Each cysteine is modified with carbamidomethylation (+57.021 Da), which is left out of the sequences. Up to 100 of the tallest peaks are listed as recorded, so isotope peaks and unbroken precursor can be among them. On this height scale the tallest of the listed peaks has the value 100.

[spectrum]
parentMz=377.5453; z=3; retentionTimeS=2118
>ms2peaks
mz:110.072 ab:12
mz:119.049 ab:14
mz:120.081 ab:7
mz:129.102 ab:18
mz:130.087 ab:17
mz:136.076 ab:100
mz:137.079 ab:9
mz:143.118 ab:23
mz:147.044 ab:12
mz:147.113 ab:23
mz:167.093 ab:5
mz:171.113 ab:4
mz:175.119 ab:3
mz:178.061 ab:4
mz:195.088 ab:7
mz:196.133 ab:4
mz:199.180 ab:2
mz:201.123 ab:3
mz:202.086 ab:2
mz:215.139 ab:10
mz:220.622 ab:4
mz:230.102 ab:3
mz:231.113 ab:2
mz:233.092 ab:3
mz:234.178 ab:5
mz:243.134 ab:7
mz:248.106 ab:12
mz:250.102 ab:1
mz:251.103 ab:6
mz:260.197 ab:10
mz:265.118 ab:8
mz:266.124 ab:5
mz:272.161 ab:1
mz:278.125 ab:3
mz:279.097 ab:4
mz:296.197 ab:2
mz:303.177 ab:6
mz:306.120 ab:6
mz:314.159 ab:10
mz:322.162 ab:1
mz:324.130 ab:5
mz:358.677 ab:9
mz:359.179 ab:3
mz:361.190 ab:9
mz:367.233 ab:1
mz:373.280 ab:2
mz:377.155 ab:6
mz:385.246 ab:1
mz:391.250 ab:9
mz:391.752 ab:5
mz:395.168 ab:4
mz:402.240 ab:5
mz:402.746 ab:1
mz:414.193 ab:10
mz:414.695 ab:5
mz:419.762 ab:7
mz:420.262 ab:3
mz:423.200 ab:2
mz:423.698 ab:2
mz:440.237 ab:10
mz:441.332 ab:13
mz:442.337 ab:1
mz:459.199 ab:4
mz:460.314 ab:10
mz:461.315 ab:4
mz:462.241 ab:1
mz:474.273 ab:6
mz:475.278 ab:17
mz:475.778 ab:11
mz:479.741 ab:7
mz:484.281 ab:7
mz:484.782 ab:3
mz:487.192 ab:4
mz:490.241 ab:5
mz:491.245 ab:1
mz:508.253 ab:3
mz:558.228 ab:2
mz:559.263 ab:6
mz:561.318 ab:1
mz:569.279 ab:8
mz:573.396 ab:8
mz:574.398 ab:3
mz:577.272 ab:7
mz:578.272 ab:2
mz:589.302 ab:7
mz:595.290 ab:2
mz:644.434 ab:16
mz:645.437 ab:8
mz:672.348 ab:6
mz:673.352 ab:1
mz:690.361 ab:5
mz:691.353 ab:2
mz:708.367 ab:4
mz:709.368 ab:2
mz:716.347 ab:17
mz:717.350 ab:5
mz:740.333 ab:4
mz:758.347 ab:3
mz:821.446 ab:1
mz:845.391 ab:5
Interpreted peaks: 110.072 immonium H; 129.102 y1-H2O; 130.087 y1-NH3; 136.076 immonium Y; 137.079 immonium Y M+1; 147.113 y1; 167.093 int. GH-CO; 195.088 int. GH; 201.123 int. LS; 260.197 y2; 265.118 a2; 266.124 int. GHA; 272.161 int. ALS; 306.120 int. EGH-H2O; 324.130 int. EGH; 373.280 y3; 385.246 int. ALSL; 391.250 y7++; 391.752 y7++ M+1; 395.168 int. EGHA; 419.762 y8++; 420.262 y8++ M+1; 459.199 a4; 460.314 y4; 461.315 y4 M+1; 475.278 y9-H2O++; 475.778 y9-H2O++ M+1; 484.281 y9++; 484.782 y9++ M+1; 487.192 b4; 558.228 b5; 573.396 y5; 574.398 y5 M+1; 644.434 y6; 645.437 y6 M+1; 740.333 b7-H2O; 758.347 b7
Sequence: YEGHALSLLK (0.99)
Calculated mass: 1129.6132 Da | Species: Homo sapiens | Precursor neutral mass: 1129.614 Da

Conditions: Taxon: Homo sapiens. For these spectra the fragmentation method was HCD.